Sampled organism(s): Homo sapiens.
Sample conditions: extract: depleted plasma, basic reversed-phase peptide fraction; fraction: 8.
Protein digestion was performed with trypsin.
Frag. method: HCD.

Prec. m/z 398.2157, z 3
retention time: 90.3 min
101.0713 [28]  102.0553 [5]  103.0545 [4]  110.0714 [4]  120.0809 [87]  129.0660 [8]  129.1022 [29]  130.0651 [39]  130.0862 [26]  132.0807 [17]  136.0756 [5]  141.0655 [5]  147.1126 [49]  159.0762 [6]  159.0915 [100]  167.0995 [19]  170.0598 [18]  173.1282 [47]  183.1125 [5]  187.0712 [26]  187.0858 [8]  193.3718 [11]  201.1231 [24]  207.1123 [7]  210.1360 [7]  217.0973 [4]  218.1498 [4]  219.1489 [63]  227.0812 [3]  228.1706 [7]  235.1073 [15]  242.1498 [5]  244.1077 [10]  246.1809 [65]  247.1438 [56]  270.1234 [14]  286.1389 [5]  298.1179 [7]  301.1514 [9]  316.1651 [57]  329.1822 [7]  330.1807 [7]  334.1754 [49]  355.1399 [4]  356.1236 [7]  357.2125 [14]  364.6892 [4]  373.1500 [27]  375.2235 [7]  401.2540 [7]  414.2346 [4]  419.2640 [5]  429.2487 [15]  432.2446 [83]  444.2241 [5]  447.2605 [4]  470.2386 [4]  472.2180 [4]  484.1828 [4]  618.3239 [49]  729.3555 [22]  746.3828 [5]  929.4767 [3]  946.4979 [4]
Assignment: VFSLQWGEVK (confidence 0.99)
Theoretical neutral mass: 1191.6288 Da
Precursor mass error: -3.0 ppm
Cleavages seen: 8 of 9
Protein match: Complement factor I (CFI, P05156)
Order not shown by the fragments: V1-F2
Ion assignments:
159.0915	imm. W
120.0809	imm. F
432.2446	y4
246.1809	y2
219.1489	a2
316.1651	b3-H2O
247.1438	b2
334.1754	b3
618.3239	y5
147.1126	y1
173.1282	internal SL-CO
129.1022	y1-H2O
101.0713	imm. Q
373.1500	internal WGE
187.0712	internal GE
130.0862	y1-NH3
201.1231	internal SL
729.3555	y6-NH3
235.1073	internal FS
429.2487	b4-H2O
357.2125	y3-H2O
244.1077	internal WG
301.1514	y5-NH3++
329.1822	internal SLQ
375.2235	y3
228.1706	y2-H2O
207.1123	internal FS-CO
159.0762	internal GE-CO
183.1125	internal SL-H2O
242.1498	internal LQ
419.2640	a4
746.3828	y6
102.0553	imm. E
286.1389	internal GEV
414.2346	y4-H2O
472.2180	internal WGEV
355.1399	internal WGE-H2O
217.0973	internal FS-H2O
946.4979	y8
364.6892	y6-H2O++
447.2605	b4
929.4767	y8-NH3